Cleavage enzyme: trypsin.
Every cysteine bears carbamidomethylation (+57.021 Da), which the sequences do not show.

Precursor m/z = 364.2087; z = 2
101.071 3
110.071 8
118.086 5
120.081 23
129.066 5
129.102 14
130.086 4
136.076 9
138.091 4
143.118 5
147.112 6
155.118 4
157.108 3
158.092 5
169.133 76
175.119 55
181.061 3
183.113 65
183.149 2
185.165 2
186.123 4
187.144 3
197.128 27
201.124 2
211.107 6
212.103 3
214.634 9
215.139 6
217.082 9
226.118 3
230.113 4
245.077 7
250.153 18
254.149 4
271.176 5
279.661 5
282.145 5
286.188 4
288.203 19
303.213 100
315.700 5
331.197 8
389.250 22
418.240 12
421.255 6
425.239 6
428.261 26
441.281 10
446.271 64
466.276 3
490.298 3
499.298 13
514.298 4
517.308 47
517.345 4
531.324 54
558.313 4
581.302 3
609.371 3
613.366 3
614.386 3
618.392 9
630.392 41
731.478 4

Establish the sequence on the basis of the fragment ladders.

At charge 2+, a precursor m/z of 364.2087 gives a neutral mass of 726.403 Da.

y fragments, read from the C-terminus, starting with one water and one proton (19.018):
y1 175.119: +156.101 = R
y2 288.203: +113.084 = L/I
y3 389.250: +101.047 = T
y4 446.271: +57.021 = G
y5 517.308: +71.037 = A
From the final y ion to the full peptide (MH+): 210.10 = a stretch that the mass alone does not identify

The b ions, taken from the N-terminus, build up from a proton (1.007):
b? 211.107: +210.100 = a stretch that the mass alone does not identify
b? 282.145: +71.038 = A

Partial sequence: <210.100>AGTLR. Read L as L or I.

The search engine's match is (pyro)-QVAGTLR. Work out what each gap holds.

The gap of 210.100 is (pyro)-QV, calculated 210.100.
Peptide mass: 726.402 Da (calculated).

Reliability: 98%
Marked peaks: 101.071 imm(Q), 129.066 int. AG, 157.108 y1-H2O, 158.092 y1-NH3, 175.119 y1, 183.113 a2, 187.144 int. TL-CO, 197.128 int. TL-H2O, 211.107 b2, 212.103 int. AGT-H2O, 214.634 y4-H2O++, 215.139 int. TL, 230.113 int. AGT, 250.153 y5-H2O++, 254.149 a3, 271.176 y2-NH3, 282.145 b3, 288.203 y2, 389.250 y3, 428.261 y4-H2O, 446.271 y4, 499.298 y5-H2O, 517.308 y5